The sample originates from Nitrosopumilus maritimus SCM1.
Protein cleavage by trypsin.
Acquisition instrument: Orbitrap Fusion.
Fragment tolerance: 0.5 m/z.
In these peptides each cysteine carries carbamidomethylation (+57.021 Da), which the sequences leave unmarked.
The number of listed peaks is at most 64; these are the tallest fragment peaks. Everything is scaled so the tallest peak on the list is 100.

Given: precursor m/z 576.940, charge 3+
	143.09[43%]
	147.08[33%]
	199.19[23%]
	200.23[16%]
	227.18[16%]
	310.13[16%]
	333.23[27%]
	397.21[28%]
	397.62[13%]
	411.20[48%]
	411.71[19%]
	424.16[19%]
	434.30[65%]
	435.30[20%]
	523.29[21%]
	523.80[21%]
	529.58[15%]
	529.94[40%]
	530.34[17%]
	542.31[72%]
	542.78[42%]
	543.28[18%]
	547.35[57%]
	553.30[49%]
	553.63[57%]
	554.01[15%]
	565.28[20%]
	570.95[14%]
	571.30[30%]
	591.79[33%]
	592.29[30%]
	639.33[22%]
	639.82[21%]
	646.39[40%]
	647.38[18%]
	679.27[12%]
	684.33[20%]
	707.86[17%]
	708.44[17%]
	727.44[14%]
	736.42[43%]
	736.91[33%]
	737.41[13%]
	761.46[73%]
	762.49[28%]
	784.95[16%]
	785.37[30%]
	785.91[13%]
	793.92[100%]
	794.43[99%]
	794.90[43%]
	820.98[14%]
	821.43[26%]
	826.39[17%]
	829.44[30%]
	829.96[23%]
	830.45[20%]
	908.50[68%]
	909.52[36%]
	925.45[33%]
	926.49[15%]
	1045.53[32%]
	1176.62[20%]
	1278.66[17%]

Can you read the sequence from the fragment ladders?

For the precursor at m/z 576.940 in charge state 3+, the neutral mass is 1727.798 Da.

y-ion ladder, read starting at the C-terminus, from H2O plus a proton (19.018):
y1 147.08: +128.06 = K/Q
y? 333.23: +186.15 = maybe W, or A + D, or E + G, or S + V; order not shown
y? 434.30: +101.07 = T
y? 547.35: +113.05 = L/I
y? 646.39: +99.04 = V
y? 761.46: +115.07 = D
y? 908.50: +147.04 = F
y? 1045.53: +137.03 = H
y? 1176.62: +131.09 = M
Delta (MH+ - last y): 552.19 = a stretch that the mass alone does not identify

b ladder, read from the N-terminal end, beginning with a proton (1.007):
b2 143.09: +142.08 = maybe A + A
b? 553.30: +410.21 = a stretch that the mass alone does not identify
b? 684.33: +131.03 = M
b? 821.43: +137.10 = H

Combined: {142.08}{410.21}MHFDVLT{186.15}(K/Q). These steps give only the mass of each gap. Leu and Ile weigh the same, so both are written L.

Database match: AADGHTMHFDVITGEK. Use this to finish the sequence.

142.08: AA, 142.074 by calculation
410.21: DGHT, 410.155 by calculation
186.15: GE, 186.064 by calculation
Peptide mass: 1727.794 Da (calculated).

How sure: very strong, 99%
Ion assignments: 147.08 -> y1, 333.23 -> y3, 434.30 -> y4, 547.35 -> y5, 646.39 -> y6, 761.46 -> y7, 908.50 -> y8, 1045.53 -> y9, 523.29 -> y9++, 1176.62 -> y10, 707.86 -> y12++, 736.42 -> y13++, 793.92 -> y14++, 529.94 -> y14+++, 829.44 -> y15++, 553.63 -> y15+++, 143.09 -> b2, 553.30 -> b6, 684.33 -> b7, 821.43 -> b8, 411.20 -> b8++, 542.31 -> b10++, 591.79 -> b11++, 530.34 -> y5-NH3, 784.95 -> y14-H2O++, 639.33 -> y11++ or b12-H2O++, 727.44 -> b14++ or y13-H2O++, 571.30 -> precursor-H2O+++, 435.30 -> y4 isotope, 647.38 -> y6 isotope, 762.49 -> y7 isotope, 909.52 -> y8 isotope